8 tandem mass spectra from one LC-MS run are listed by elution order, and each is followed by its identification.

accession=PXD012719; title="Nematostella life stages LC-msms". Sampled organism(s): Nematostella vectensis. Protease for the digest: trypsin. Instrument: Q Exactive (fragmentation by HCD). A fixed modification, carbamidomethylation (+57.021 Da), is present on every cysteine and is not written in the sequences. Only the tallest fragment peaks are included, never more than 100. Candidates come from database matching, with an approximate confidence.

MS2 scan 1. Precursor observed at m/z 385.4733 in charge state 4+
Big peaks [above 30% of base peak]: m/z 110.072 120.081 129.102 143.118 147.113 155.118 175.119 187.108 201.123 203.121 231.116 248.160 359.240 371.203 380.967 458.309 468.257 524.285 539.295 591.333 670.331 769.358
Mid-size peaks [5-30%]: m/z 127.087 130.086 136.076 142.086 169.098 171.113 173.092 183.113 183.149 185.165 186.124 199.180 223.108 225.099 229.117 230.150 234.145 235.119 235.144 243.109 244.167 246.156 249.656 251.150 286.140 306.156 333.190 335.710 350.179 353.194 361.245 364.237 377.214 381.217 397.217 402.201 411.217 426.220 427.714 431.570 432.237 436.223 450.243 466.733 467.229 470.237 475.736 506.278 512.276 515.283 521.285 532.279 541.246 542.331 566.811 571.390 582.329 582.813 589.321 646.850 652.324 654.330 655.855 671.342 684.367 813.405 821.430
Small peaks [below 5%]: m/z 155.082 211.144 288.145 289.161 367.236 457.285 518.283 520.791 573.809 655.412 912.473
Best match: KVEGLDRLEHLTK via the M+1 peak (fairly high, 95%)
Protein match: Leucine-rich repeat-containing protein 23 (NEMVEDRAFT_v1g237728, A7REV6)
Precursor neutral mass: 1537.864 Da (M+1 peak)
Residues the ladder does not order: K1-V2, G4-L5, D6-E9
Assignments: 129.10 = y1-H2O, 110.07 = imm. H, 147.11 = y1, 591.33 = y10²⁺, 248.16 = y2, 380.97 = precursor-NH3⁴⁺, 381.22 = precursor-NH3⁴⁺+i, 655.86 = y11²⁺, 130.09 = y1-NH3, 361.25 = y3, 512.28 = b9-NH3²⁺, 230.15 = y2-H2O, 506.28 = y8²⁺, 582.33 = y10-H2O²⁺, 646.85 = y11-H2O²⁺, 589.32 = b10²⁺, 249.66 = y4²⁺, 211.14 = b2-NH3, 520.79 = b9²⁺

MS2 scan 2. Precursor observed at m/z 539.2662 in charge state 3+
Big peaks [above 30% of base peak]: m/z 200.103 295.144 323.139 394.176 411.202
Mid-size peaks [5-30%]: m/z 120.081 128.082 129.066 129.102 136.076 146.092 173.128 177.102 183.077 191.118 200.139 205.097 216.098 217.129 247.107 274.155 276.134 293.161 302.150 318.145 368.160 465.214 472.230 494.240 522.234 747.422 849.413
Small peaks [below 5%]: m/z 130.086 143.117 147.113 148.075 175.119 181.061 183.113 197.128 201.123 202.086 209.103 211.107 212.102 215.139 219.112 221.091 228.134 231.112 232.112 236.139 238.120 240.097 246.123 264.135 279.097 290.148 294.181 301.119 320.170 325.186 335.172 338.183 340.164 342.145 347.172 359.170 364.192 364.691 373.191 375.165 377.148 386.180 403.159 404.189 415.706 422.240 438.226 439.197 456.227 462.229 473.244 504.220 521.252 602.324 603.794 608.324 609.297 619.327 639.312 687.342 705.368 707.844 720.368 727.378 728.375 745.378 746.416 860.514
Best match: SLHASCTIHWQFK via the M+1 peak (fairly high, 90%)
Protein match: Uncharacterized protein (NEMVEDRAFT_v1g238047, A7RG96)
Precursor neutral mass: 1614.777 Da (M+1 peak)
Residues the ladder does not order: S1-L2, S5-I8
Assignments: 120.08 = imm. F, 173.13 = a2, 129.10 = y1-H2O, 472.23 = y11³⁺, 147.11 = y1, 745.38 = y5, 201.12 = b2, 373.19 = y5²⁺, 608.32 = y4, 183.11 = b2-H2O, 338.18 = b3, 130.09 = y1-NH3, 320.17 = b3-H2O, 639.31 = y10²⁺, 707.84 = y11²⁺, 294.18 = y2, 422.24 = y3, 603.79 = y9²⁺

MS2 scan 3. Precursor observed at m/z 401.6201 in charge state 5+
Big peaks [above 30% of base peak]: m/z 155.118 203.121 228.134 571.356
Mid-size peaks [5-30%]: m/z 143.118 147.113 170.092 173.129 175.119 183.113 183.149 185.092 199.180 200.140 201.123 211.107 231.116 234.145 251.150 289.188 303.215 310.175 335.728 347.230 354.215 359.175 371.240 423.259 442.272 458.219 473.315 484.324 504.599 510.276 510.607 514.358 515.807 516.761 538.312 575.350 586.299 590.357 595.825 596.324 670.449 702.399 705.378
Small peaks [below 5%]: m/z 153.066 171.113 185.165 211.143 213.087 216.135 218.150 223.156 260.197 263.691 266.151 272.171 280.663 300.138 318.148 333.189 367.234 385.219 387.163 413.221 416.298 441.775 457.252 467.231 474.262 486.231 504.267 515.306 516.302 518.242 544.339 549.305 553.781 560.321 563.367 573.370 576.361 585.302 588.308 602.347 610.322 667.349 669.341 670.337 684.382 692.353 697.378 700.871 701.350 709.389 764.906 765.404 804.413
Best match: LNMVQNLDKHLHHLYK via the M+1 peak (high, 99%)
Protein match: Signal transducer and activator of transcription (NEMVEDRAFT_v1g241935, A7S084)
Precursor neutral mass: 2003.064 Da (M+1 peak)
Residues the ladder does not order: L1-N2, V4-Q5, N6-L7, H10-L11
Assignments: 228.13 = b2, 147.11 = y1, 310.18 = y2, 359.18 = b3, 211.11 = b2-NH3, 200.14 = a2, 586.30 = b5, 596.32 = y9²⁺+i, 595.83 = y9²⁺, 423.26 = y3, 538.31 = y8²⁺, 697.38 = y5, 280.66 = y4²⁺, 560.32 = y4, 474.26 = y7²⁺, 588.31 = b10-H2O²⁺, 765.40 = y12-NH3²⁺+i, 709.39 = y11²⁺, 700.87 = y11-NH3²⁺, 764.91 = y12-NH3²⁺

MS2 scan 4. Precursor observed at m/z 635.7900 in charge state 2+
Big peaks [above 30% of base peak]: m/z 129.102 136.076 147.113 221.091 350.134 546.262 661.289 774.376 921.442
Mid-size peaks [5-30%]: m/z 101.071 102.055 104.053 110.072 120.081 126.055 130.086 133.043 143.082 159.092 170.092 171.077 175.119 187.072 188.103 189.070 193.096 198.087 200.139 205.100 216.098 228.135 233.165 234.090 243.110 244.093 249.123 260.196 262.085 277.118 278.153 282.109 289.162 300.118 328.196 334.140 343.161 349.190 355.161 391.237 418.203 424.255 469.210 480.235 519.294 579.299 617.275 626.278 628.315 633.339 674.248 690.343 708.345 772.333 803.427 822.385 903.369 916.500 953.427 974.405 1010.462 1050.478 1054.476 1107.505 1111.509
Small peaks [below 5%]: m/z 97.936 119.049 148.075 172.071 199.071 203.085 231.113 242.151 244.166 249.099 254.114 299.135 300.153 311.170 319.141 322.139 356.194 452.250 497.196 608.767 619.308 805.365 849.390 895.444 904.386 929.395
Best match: QSTMNEVMAMK via the M+1 peak (high, 99%)
Protein match: MYND-type domain-containing protein (NEMVEDRAFT_v1g196111, A7RER7)
Precursor neutral mass: 1269.565 Da (M+1 peak)
Residues the ladder does not order: Q1-S2
Assignments: 147.11 = y1, 129.10 = y1-H2O, 104.05 = imm. M, 626.28 = precursor-H2O²⁺, 822.39 = y7, 130.09 = y1-NH3, 349.19 = y3, 480.24 = y4, 278.15 = y2, 102.06 = imm. E, 101.07 = a1, 579.30 = y5, 1054.48 = y9, 216.10 = b2, 198.09 = b2-H2O, 708.35 = y6, 674.25 = b6-NH3, 188.10 = a2, 343.16 = internal-NEV, 772.33 = b7-H2O, 300.12 = b3-NH3, 953.43 = y8, 974.41 = b9-H2O, 903.37 = b8-H2O, 199.07 = b2-NH3, 299.14 = b3-H2O, 805.37 = y7-NH3

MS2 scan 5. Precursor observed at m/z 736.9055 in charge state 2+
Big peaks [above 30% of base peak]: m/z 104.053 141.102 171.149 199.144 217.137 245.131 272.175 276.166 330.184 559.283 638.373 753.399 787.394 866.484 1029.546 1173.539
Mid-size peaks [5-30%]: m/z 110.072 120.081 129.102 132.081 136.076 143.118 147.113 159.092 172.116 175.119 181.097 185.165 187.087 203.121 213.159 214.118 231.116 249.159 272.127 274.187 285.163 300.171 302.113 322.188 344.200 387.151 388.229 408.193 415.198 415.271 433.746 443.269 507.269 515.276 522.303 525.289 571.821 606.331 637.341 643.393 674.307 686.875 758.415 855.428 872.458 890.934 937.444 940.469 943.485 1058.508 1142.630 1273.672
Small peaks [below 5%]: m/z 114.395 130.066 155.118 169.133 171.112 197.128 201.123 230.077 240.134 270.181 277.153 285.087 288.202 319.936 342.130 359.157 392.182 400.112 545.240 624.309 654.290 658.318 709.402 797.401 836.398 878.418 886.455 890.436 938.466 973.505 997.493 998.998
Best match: VVMLYLDLHNVR via the M+1 peak (high, 99%)
Protein match: Aspartate--tRNA ligase, cytoplasmic (NEMVEDRAFT_v1g205625, A7S265)
Precursor neutral mass: 1471.796 Da (M+1 peak)
Residues the ladder does not order: none
Assignments: 199.14 = b2, 171.15 = a2, 1029.55 = y8, 866.48 = y7, 638.37 = y5, 330.18 = b3, 753.40 = y6, 217.14 = internal-ML-CO, 104.05 = imm. M, 245.13 = internal-ML, 175.12 = y1, 1142.63 = y9, 1273.67 = y10, 525.29 = y4, 110.07 = imm. H, 136.08 = imm. Y, 637.34 = y10²⁺, 515.28 = y8²⁺, 388.23 = y3, 443.27 = b4, 344.20 = internal-VML, 408.19 = internal-MLY, 571.82 = y9²⁺, 249.16 = internal-LY-CO, 214.12 = internal-NV, 274.19 = y2, 415.27 = a4, 231.12 = internal-VM, 203.12 = internal-VM-CO, 686.88 = y11²⁺, 433.75 = y7²⁺, 606.33 = b5, 392.18 = internal-YLD, 277.15 = internal-LY

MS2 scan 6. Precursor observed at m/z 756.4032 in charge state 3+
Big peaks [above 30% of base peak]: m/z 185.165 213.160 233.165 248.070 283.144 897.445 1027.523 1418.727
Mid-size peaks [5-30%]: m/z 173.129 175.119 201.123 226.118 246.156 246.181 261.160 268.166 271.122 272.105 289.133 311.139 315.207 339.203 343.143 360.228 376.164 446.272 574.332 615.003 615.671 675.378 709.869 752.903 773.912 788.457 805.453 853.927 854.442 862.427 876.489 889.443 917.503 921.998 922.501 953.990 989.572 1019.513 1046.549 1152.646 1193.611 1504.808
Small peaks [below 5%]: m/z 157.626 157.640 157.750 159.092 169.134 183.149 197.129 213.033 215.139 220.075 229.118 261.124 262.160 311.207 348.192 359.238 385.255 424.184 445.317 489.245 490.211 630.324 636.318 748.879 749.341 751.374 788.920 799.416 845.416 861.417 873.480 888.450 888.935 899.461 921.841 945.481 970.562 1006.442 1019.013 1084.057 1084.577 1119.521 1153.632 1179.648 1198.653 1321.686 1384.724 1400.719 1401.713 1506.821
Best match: VLFISCKPQFEELTQSLAR via the M+1 peak (high, 99%)
Protein match: Small ribosomal subunit protein uS2m (NEMVEDRAFT_v1g2729, A7SZR8)
Precursor neutral mass: 2266.188 Da (M+1 peak)
Residues the ladder does not order: none
Assignments: 1418.73 = y12, 185.17 = a2, 213.16 = b2, 897.45 = y15²⁺, 233.17 = internal-LF-CO, 1027.52 = y17²⁺, 248.07 = internal-SC, 675.38 = y6, 360.23 = b3, 953.99 = y16²⁺, 788.46 = y7, 289.13 = internal-CK, 261.16 = internal-LF, 917.50 = y8, 574.33 = y5, 446.27 = y4, 1193.61 = y10, 376.16 = internal-SCK, 773.91 = y13²⁺, 175.12 = y1, 1046.55 = y9, 709.87 = y12²⁺, 853.93 = y14²⁺, 226.12 = internal-PQ, 201.12 = internal-IS, 173.13 = internal-IS-CO, 889.44 = y15-NH3²⁺+i, 1019.51 = y17-NH3²⁺+i, 246.16 = y2, 1084.06 = y18²⁺, 888.94 = y15-NH3²⁺, 888.45 = y15-H2O²⁺, 1401.71 = y12-NH3, 197.13 = internal-LT-H2O, 215.14 = internal-LT, 489.25 = internal-ISCK, 220.08 = internal-SC-CO, 359.24 = y3, 1400.72 = y12-H2O, 945.48 = b16-H2O²⁺, 1019.01 = y17-NH3²⁺, 845.42 = y14-NH3²⁺, 1321.69 = y11, 348.19 = internal-FIS

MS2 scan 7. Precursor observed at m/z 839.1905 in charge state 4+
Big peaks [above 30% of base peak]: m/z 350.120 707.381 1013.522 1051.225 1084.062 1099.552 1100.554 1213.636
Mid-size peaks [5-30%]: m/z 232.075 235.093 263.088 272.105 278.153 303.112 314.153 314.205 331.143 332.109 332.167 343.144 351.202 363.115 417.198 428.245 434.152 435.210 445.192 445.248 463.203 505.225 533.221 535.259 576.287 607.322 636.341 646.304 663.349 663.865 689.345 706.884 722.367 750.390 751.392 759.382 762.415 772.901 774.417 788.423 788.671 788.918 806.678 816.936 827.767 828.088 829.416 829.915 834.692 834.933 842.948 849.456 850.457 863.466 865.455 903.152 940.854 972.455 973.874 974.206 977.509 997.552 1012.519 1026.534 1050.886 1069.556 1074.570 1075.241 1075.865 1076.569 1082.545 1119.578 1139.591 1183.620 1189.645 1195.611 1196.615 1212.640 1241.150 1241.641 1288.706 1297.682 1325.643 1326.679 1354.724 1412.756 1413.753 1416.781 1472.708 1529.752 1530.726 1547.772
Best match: MACAVLLLDKAPTFHHMQVLVNTVKQEMK via the M+1 peak (high, 99%)
Protein match: Vitellogenin (NEMVEDRAFT_v1g205229, A7S177)
Precursor neutral mass: 3352.733 Da (M+1 peak)
Residues the ladder does not order: P12-H15, Q18-V19, Q26-E27
Assignments: 1051.23 = y27³⁺+i, 1084.06 = y18²⁺, 363.12 = b3, 974.21 = y25³⁺+i, 663.35 = y5, 977.51 = y8, 940.85 = y24³⁺, 788.67 = y27⁴⁺+i, 278.15 = y2, 434.15 = b4, 1076.57 = y9, 533.22 = b5, 788.92 = y27⁴⁺+2i, 1119.58 = y19²⁺, 646.30 = b6, 1050.89 = y27³⁺, 1082.55 = b19²⁺, 1074.57 = y28³⁺, 331.14 = internal-CAV, 903.15 = y23³⁺, 865.46 = y22³⁺, 997.55 = y26³⁺, 973.87 = y25³⁺, 1297.68 = y22²⁺, 842.95 = y14²⁺, 1241.64 = y21²⁺+i, 788.42 = y27⁴⁺, 834.93 = b15²⁺, 759.38 = b7, 505.23 = a5, 1183.62 = y20²⁺, 762.42 = y6, 535.26 = y4, 827.77 = y21³⁺, 1026.53 = y17-H2O²⁺, 834.69 = precursor-NH3⁴⁺, 863.47 = y7, 1241.15 = y21²⁺, 774.42 = y13²⁺, 303.11 = internal-ACA, 1416.78 = y12, 1069.56 = b28³⁺

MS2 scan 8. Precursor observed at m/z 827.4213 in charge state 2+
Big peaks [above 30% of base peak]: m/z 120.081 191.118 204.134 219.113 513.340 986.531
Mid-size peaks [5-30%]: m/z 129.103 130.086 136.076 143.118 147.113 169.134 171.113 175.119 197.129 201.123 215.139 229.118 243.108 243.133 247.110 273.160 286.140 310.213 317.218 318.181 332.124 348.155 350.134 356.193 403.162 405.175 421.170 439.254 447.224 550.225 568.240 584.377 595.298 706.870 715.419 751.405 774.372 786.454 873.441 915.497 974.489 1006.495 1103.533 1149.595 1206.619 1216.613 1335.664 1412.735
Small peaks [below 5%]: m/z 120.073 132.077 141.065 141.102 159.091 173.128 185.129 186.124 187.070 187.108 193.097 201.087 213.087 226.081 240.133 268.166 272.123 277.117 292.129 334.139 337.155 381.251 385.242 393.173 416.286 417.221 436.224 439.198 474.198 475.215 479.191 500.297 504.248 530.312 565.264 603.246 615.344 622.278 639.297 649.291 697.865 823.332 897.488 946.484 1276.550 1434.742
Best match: FAVEGYAEAMAPVLGK via the M+1 peak (high, 99%)
Precursor neutral mass: 1652.828 Da (M+1 peak)
Residues the ladder does not order: F1-A2
Assignments: 219.11 = b2, 513.34 = y5, 120.08 = imm. F, 986.53 = y10, 191.12 = a2, 204.13 = y2, 584.38 = y6, 1206.62 = y12, 786.45 = y8, 136.08 = imm. Y, 317.22 = y3, 915.50 = y9, 197.13 = internal-PV, 169.13 = internal-PV-CO, 229.12 = internal-VE, 318.18 = b3, 715.42 = y7, 129.10 = y1-H2O, 143.12 = internal-AV-CO, 1335.66 = y13, 310.21 = internal-PVL, 201.12 = internal-VE-CO, 286.14 = internal-VEG, 147.11 = y1, 1149.60 = y11, 171.11 = internal-AV, 421.17 = internal-EGYA, 403.16 = internal-AEAM, 350.13 = internal-EGY, 447.22 = b4, 595.30 = y12-NH3²⁺, 332.12 = internal-EAM, 130.09 = y1-NH3, 201.09 = internal-AE, 186.12 = y2-H2O, 292.13 = internal-GYA, 416.29 = y4, 504.25 = b5, 897.49 = y9-H2O, 268.17 = internal-APV, 1434.74 = y14, 381.25 = internal-APVL, 187.11 = y2-NH3, 187.07 = internal-EG, 272.12 = internal-AEA, 649.29 = b6-H2O